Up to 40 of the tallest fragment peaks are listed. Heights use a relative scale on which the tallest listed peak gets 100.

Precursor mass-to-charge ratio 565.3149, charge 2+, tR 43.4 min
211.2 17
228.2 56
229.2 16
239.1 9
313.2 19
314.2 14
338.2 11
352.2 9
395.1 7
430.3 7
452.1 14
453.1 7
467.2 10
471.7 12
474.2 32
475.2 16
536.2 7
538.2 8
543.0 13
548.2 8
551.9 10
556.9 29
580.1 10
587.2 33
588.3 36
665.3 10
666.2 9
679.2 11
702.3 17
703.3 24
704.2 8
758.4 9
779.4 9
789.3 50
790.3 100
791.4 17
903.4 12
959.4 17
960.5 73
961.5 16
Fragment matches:
228.2	b3
789.3	y7
587.2	y5
474.2	y4
313.2	a4
702.3	y6
959.4	y9
543.0	b6
395.1	y7(2+)
Best candidate: GLGLSDIGLER (secure)
Modifications: none
Elemental formula: C48H84N14O17
Intensity explained: 31%
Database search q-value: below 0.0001
Source protein: Uncharacterized ABC transporter ATP-binding protein YfmM (yfmM, O34512)
Location: 148-158
Protein's organism: Bacillus subtilis
Observed mass: 1128.615 Da
Residues whose order the peaks leave open: G1-L2, G8-R11

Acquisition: The biological material was derived from Bacillus subtilis subsp. subtilis NCIB 3610 = ATCC 6051 = DSM 10. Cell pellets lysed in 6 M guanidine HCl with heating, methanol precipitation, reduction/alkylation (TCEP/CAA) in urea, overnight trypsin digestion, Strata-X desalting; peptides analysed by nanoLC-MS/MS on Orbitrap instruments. Sample conditions: strain: NCIB 3610; material: pellicle biofilm cells; time: 28 h. Proteins were subjected to digestion with trypsin. The technique used to fragment the peptides was HCD. Expect fragment mass errors of up to 0.5 m/z.